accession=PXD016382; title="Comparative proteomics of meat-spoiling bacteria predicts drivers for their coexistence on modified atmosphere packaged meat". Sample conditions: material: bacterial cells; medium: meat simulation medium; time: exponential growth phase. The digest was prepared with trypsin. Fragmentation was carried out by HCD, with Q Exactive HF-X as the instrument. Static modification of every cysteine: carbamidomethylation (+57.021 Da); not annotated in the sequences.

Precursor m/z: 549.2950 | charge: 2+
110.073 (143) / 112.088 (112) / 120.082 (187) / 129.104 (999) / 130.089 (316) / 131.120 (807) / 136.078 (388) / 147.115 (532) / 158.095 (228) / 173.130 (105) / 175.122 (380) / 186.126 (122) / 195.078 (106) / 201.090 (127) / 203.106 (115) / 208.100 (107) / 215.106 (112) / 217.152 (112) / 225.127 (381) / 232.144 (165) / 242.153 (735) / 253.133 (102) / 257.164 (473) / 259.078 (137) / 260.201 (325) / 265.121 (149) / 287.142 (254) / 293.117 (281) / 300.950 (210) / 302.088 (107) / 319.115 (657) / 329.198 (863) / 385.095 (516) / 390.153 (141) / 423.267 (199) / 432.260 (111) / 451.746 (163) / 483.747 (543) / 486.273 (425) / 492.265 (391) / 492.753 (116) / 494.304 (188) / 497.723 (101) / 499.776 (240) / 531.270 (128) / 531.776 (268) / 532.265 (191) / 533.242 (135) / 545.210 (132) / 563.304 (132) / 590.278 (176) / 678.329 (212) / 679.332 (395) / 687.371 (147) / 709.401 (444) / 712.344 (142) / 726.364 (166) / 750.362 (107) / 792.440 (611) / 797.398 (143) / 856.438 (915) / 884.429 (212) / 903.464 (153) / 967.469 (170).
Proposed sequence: LQM(+15.99)SQAYLK
Probability correct: 99%
PTMs: oxidation on M3
Theoretical neutral mass: 1096.5587 Da
Precursor error: +15.3 ppm
Intensity explained: 40%
Bond coverage: 7 of 8
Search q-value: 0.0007
Measured neutral mass: 1096.575 Da
Order not shown by the fragments: S4-Q5
Explained peaks: y1 = 147.115 | y2 = 260.201 | y3 = 423.267 | y4 = 494.304 | y6 = 709.401 | y7 = 856.438 | y8^2+ = 492.753 | b2 = 242.153 | y1-H2O = 129.104 | y1-NH3 = 130.089 | y7-CH4SO = 792.440 | y8-NH3 = 967.469 | y8-H2O^2+ = 483.747 | b2-NH3 = 225.127 | internal SQA = 287.142 | imm Y = 136.078